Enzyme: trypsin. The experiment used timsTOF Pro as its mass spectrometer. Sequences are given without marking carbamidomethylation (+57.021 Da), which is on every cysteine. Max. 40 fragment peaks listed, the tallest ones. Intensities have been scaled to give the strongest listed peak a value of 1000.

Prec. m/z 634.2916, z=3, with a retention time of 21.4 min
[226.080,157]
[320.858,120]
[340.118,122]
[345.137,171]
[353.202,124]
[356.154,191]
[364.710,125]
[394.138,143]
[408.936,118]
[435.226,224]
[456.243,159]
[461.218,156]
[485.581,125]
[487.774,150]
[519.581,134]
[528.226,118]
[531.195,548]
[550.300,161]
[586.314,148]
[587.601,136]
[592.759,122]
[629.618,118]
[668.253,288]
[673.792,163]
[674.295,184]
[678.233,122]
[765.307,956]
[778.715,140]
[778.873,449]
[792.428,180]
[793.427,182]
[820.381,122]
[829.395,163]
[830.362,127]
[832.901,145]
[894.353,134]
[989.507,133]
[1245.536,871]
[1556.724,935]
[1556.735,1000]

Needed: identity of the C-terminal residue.
Glutamine, Q.

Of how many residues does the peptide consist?
A total of 16 residues.

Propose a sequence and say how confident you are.
1. DQTPITHTLEPHHCSQ [0.99]

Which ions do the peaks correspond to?
b2-H2O (226.080) | b3 (345.137) | y3 (394.138) | y13+++ (519.581) | y4 (531.195) | int PITHT (550.300) | y5 (668.253) | y11++ (673.792) | y11++ isotope (674.295) | y6 (765.307) | y13++ (778.873) | y14-H2O++ (820.381) | y14++ (829.395) | y7 (894.353) | b9-H2O (989.507) | y10 (1245.536) | y13 (1556.724)